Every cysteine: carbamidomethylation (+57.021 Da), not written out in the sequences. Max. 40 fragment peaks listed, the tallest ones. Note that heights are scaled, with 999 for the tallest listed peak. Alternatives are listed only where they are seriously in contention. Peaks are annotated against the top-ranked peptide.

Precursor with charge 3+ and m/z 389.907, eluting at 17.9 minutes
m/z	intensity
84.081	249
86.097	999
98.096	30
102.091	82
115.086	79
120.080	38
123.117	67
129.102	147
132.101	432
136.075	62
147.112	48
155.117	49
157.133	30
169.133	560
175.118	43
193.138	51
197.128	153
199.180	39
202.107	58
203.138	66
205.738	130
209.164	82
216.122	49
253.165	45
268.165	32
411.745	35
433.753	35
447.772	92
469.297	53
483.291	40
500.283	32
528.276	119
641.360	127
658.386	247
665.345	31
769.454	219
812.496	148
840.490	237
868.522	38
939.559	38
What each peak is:
132.101 y1 +L
203.138 y2 +A
528.276 b4
641.360 b5 +L
769.454 b6 +K
433.753 b7 2+ +P
483.291 b8 2+ +V
253.165 b2-NH3
500.283 a4
169.133 PV-CO internal
197.128 PV internal
268.165 PVA internal
84.081 imm K-NH3
86.097 imm L/I
Sequence: LREELKPVAL
How sure: 99%
Molecular formula: C53H94N14O15; Matched intensity: 61%; Cleavages seen: 6 of 9; Neutral mass: 1166.699 Da; Termini: one end was not made by the enzyme; Order not shown by the fragments: L1-E4

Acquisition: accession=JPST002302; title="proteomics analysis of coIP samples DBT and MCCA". The sample is from Mus musculus. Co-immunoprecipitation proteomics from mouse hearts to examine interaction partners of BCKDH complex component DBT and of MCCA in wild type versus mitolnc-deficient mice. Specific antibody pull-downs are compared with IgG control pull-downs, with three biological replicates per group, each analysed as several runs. Conditions of this sample: treatment: anti-DBT antibody pull-down. Digested with trypsin. Mass spectrometer: Q Exactive. Fragmentation method: HCD.